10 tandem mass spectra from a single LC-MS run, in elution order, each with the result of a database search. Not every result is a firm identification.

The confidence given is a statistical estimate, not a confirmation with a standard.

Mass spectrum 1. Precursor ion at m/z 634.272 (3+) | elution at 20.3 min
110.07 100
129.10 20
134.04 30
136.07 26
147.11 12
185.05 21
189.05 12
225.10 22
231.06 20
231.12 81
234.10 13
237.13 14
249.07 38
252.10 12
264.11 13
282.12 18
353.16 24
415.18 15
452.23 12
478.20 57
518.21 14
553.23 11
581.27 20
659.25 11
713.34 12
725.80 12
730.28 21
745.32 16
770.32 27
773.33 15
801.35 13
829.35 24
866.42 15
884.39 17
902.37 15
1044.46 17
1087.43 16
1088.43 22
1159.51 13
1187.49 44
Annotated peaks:
ion	m/z
y1+	134.04
y2+	249.07
b2+	231.06
b5+	553.23
b7+	773.33
b8+	902.37
b10+	1088.43
b11+	1187.49
b15++	770.32
b17++	884.39
y4-H2O+	415.18
y9-H2O+	866.42
b4-H2O+	478.20
b14-H2O++	725.80
a7+	745.32
a11+	1159.51
int(HSG-H2O)	264.11
int(HSG)	282.12
int(HSGA)	353.16
H immonium	110.07
Y immonium	136.07
Best match: DDKHGGYEDAVHSGALDD (0.99)
Mods: none; Formula: C78H113N23O33; Bond coverage: 9 of 17; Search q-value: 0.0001; Protein: T-complex protein 1 subunit alpha (B2ZDY6); Residues: 539-556; Protein's organism: Oryctolagus cuniculus; Order not shown by the fragments: K3-G5, G6-Y7, D9-A10, H12-A15

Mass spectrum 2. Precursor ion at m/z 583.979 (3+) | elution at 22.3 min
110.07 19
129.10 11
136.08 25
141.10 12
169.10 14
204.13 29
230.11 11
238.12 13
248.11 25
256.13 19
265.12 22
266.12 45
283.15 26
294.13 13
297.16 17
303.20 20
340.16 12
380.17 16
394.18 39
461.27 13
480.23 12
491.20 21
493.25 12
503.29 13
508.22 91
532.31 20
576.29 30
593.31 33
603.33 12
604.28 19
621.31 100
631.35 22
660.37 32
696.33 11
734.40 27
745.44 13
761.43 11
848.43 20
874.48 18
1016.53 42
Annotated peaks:
ion	m/z
y2+	204.13
y3+	303.20
y5+	461.27
y6+	532.31
y8+	660.37
y10+	848.43
y12+	1016.53
b3+	266.12
b4+	394.18
b5+	508.22
b6+	621.31
b7+	734.40
b3-H2O+	248.11
b5-NH3+	491.20
b6-NH3+	604.28
a5+	480.23
a6+	593.31
int(PA)	169.10
int(TGA)	230.11
int(PAS-H2O)	238.12
int(PAS)	256.13
int(HQN)	380.17
H immonium	110.07
Best match: GAHQNIIPASTGAASAVGK (0.99)
Mods: none; Formula: C74H124N24O25; Bond coverage: 11 of 18; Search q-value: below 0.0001; Protein: Glyceraldehyde-3-phosphate dehydrogenase, testis-specific (GAPDHS, A0A5F9C381); Residues: 313-331; Protein's organism: Oryctolagus cuniculus; Order not shown by the fragments: G1-H3, P8-A9, S10-T11, G12-A13, S15-A16, G18-K19

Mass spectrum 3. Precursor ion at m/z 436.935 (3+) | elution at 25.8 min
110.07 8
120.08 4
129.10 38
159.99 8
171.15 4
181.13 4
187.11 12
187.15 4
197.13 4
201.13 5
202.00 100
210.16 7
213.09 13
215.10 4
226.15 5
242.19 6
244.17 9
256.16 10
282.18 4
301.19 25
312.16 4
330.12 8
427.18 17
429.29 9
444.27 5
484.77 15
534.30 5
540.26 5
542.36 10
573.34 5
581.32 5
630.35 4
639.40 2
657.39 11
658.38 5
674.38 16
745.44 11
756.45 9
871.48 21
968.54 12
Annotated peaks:
ion	m/z
y2+	244.17
y3+	301.19
y4+	429.29
y5+	542.36
y6+	657.39
y7+	756.45
y8+	871.48
y9+	968.54
y9++	484.77
y10++	534.30
y1-H2O+	129.10
y2-H2O+	226.15
int(VPD)	312.16
int(PDVD)	427.18
int(PDVDI)	540.26
Best match: IKVPDVDIKGPK (0.99)
Mods: none; Formula: C60H105N15O17; Bond coverage: 9 of 11; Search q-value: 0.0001; Order not shown by the fragments: I1-K2, P11-K12

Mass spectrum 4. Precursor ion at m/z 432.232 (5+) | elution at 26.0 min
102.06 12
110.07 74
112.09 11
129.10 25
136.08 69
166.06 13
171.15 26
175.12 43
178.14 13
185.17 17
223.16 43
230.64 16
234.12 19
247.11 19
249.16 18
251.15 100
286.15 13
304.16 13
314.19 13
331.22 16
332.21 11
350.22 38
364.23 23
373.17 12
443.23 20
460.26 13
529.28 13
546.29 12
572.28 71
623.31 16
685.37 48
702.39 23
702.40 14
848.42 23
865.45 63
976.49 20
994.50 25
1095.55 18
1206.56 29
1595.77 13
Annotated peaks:
ion	m/z
y1+	175.12
y2+	331.22
y3+	460.26
y3++	230.64
y5+	702.39
y6+	865.45
y7+	994.50
y8+	1095.55
y12+	1595.77
y2-NH3+	314.19
y3-NH3+	443.23
y4-NH3+	572.28
y4-H2O++	286.15
y5-NH3+	685.37
y6-NH3+	848.42
y7-H2O+	976.49
y9-NH3+	1206.56
a2+	171.15
int(LH-CO)	223.16
int(LH)	251.15
int(VLH)	350.22
int(LHL)	364.23
int(KED)	373.17
E immonium	102.06
H immonium	110.07
R-NH3 immonium	112.09
Y immonium	136.08
Best match: VVLHLKEDQTEYLEERR (0.99)
Mods: none; Formula: C94H153N27O31; Bond coverage: 8 of 16; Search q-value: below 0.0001; Protein: Heat shock protein HSP 90-alpha (HSP90AA1, P30946); Residues: 186-202; Protein's organism: Oryctolagus cuniculus; Order not shown by the fragments: V1-L5, K6-Q9, L13-E14

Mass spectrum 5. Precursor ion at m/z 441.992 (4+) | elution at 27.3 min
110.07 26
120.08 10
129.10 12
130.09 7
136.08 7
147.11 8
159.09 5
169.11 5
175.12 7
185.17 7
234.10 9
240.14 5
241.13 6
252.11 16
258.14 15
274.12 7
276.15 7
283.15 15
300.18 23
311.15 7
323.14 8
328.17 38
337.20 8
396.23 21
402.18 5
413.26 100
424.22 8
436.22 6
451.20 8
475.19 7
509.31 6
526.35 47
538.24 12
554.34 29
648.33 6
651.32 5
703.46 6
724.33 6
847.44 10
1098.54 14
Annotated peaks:
ion	m/z
y1+	147.11
y2+	276.15
y5+	648.33
y7+	847.44
y7++	424.22
y10+	1098.54
b4+	328.17
b6+	554.34
y1-H2O+	129.10
y1-NH3+	130.09
y2-H2O+	258.14
b4-NH3+	311.15
a4+	300.18
a6+	526.35
int(QSW)	402.18
H immonium	110.07
W immonium	159.09
Best match: RGGGLLIGGHAQSWVEK (0.90)
Mods: none; Formula: C78H125N25O22; Bond coverage: 7 of 16; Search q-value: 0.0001; Protein: TRPM8 channel-associated factor 3 (LOC100358868, G1SF28); Residues: 145-161; Protein's organism: Oryctolagus cuniculus; Order not shown by the fragments: R1-G4, G8-H10, A11-Q12, S13-V15

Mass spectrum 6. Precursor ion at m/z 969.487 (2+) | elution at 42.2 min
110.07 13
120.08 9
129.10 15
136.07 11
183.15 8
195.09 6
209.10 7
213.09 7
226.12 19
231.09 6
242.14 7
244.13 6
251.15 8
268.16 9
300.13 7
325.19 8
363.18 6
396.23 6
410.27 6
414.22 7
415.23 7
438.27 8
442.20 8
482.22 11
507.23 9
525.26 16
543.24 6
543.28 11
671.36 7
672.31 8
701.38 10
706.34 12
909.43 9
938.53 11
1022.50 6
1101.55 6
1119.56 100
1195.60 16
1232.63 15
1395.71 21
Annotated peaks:
ion	m/z
y3+	482.22
y8+	909.43
y9+	1022.50
y10+	1119.56
y11+	1232.63
y12+	1395.71
b5+	543.28
b6+	706.34
y10-H2O+	1101.55
b4-H2O+	396.23
b5-H2O+	525.26
int(PIG)	268.16
int(PIGG)	325.19
int(PIGGL)	438.27
F immonium	120.08
Y immonium	136.07
Best match: GLDKEYLPIGGLAEFC[Carbamidomethyl]R (0.90)
Mods: carbamidomethylation on C16; Formula: C87H136N22O26S; Bond coverage: 6 of 16; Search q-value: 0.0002; Order not shown by the fragments: G1-E5, G10-E14, F15-R17

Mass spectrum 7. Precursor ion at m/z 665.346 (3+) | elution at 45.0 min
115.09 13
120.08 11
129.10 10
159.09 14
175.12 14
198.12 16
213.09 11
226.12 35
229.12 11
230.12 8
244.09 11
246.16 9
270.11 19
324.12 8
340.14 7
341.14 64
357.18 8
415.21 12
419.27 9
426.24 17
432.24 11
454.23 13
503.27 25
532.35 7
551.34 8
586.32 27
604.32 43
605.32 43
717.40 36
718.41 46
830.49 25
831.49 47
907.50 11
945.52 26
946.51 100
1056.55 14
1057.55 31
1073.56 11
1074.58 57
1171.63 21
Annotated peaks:
ion	m/z
y4+	419.27
y5+	532.35
y9+	907.50
b3+	270.11
y1-H2O+	129.10
F immonium	120.08
Best match: GPDFLVTEVENGGFLGSKK (0.60)

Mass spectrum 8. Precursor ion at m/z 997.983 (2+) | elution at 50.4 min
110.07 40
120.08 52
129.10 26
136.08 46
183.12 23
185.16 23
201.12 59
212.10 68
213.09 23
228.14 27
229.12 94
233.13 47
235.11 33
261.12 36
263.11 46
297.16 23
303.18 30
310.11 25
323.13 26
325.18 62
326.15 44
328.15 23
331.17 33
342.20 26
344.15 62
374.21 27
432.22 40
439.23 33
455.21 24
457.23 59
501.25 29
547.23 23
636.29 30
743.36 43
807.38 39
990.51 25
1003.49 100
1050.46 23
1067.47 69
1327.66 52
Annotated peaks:
ion	m/z
y4+	432.22
y7+	807.38
y9+	1067.47
b2+	229.12
b3+	342.20
b4+	457.23
y1-H2O+	129.10
y7-CH4SO+	743.36
y9-CH4SO+	1003.49
y9-NH3+	1050.46
y12-CH4SO+	1327.66
a2+	201.12
int(PNL)	325.18
int(DLD)	344.15
int(LPY)	374.21
F immonium	120.08
Y immonium	136.08
Best match: LDLDFPNLPYLM[Oxidation]DGNNK (0.90)
Mods: oxidation on M12; Formula: C89H135N21O29S; Bond coverage: 6 of 16; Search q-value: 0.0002; Protein: Glutathione S-transferase (GSTM3, G1SXQ0); Residues: 111-127; Protein's organism: Oryctolagus cuniculus; Order not shown by the fragments: L1-D2, F5-L8, P9-Y10, L11-D13, G14-K17

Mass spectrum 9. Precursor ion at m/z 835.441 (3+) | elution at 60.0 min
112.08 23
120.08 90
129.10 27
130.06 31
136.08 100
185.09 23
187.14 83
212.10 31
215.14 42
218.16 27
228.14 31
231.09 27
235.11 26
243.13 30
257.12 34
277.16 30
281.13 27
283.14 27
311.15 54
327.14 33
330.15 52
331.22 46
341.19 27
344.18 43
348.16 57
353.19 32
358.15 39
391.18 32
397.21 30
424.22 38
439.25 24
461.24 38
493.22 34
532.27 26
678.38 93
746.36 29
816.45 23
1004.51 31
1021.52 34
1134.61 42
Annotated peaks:
ion	m/z
y6+	678.38
y9+	1021.52
y10+	1134.61
b2+	215.14
b3+	344.18
y9-NH3+	1004.51
b4-H2O+	397.21
a2+	187.14
int(PSY)	348.16
F immonium	120.08
Y immonium	136.08
Best match: TLEAYQQLFYLLQTNPSYLAK (0.90)
Mods: none; Formula: C118H178N26O34; Bond coverage: 5 of 20; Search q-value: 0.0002; Order not shown by the fragments: T1-L2, A4-L11, Q13-N15, P16-K21

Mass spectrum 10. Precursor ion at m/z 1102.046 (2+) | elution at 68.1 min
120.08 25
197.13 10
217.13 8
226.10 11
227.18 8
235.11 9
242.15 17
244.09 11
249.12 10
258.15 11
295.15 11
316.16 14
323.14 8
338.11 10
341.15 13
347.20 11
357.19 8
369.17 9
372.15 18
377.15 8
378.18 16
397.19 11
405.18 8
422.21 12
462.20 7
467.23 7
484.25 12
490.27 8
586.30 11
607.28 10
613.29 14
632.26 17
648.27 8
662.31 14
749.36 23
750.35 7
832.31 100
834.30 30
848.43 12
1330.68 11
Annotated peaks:
ion	m/z
y7+	749.36
y8+	848.43
b3+	242.15
b5+	484.25
b6+	613.29
y2-H2O+	258.15
b5-NH3+	467.23
F immonium	120.08
Best match: AGLQNELFFTFSVSSLDAEK (0.90)
Mods: none; Formula: C100H151N23O33; Bond coverage: 5 of 19; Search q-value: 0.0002; Protein: Zona pellucida binding protein (ZPBP, A0A5F9DF03); Residues: 225-244; Protein's organism: Oryctolagus cuniculus; Order not shown by the fragments: A1-L3, Q4-N5, L7-S12, S14-K20

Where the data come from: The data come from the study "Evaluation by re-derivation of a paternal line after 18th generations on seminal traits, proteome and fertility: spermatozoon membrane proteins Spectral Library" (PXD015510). Taxon: Oryctolagus cuniculus cuniculus. The study asks whether 18 generations of selection for daily growth in a paternal rabbit line changed seminal traits, seminal plasma and sperm proteome, and fertility, comparing two groups re-derived from vitrified embryos. This dataset is the spectral library for spermatozoon membrane proteins, built from a pool of all membrane samples. Pooled sperm membrane protein extracts resolved by 1D SDS-PAGE, 5 gel slices in-gel trypsin digested; nanoLC C18 30-min gradient on TripleTOF 5600, data-dependent acquisition for SWATH spectral library. The sample: strain: paternal line R; material: spermatozoa. The proteins were cleaved with trypsin. Measurements were performed with TripleTOF 5600 as the instrument.